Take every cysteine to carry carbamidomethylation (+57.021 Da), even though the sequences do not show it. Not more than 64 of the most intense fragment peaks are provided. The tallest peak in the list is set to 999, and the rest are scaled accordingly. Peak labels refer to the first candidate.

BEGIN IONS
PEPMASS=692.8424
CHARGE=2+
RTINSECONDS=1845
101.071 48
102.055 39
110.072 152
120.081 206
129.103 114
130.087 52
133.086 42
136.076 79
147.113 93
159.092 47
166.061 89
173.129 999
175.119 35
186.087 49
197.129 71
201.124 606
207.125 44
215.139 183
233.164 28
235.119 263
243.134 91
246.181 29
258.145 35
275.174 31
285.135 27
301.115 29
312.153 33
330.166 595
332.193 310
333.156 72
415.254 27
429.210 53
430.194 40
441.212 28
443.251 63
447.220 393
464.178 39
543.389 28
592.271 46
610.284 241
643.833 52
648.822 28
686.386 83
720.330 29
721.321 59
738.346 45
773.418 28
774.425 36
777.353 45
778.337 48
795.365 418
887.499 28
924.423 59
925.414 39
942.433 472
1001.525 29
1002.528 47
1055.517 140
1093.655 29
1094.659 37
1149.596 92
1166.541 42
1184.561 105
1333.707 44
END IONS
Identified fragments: y1 147.113, y2 275.174, y3 332.193, y4 447.220, y5 610.284, y6 738.346, y7 795.365, y8 942.433, y9 1055.517, y10 1184.561, b2 201.124, b3 330.166, b4 443.251, y1-H2O 129.103, y1-NH3 130.087, y2-NH3 258.145, y4-H2O 429.210, y4-NH3 430.194, y6-NH3 721.321, y7-NH3 778.337, y8-NH3 925.414, y10-H2O 1166.541, b3-H2O 312.153, a2 173.129, a4 415.254, int. GQ 186.087, int. IE-CO 215.139, int. IE 243.134, int. N(deam)GQ 301.115, int. FGQ 333.156, int. GQYN(deam) 464.178, Q immonium 101.071, E immonium 102.055, F immonium 120.081, Y immonium 136.076
Suggested sequence: SIEIFGQYN(deam)GQK
Conf.: 0.99
Molecular formula: C62H93N15O21 | Precursor error: +2.3 ppm | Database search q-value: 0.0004 | Protein match: Complement component C9 (C9, A0A384C7Q7) | Position in protein: 66-77 | Neutral mass: 1383.670 Da

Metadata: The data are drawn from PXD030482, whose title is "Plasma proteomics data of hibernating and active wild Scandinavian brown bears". Sample origin: Ursus arctos arctos. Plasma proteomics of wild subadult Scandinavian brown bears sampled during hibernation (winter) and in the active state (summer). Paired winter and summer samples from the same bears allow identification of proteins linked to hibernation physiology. Conditions of this sample: material: blood plasma (EDTA); extract: 50K MWCO filter permeate. Proteins were cut into peptides with trypsin. How were the spectra acquired? On Q Exactive HF, using HCD.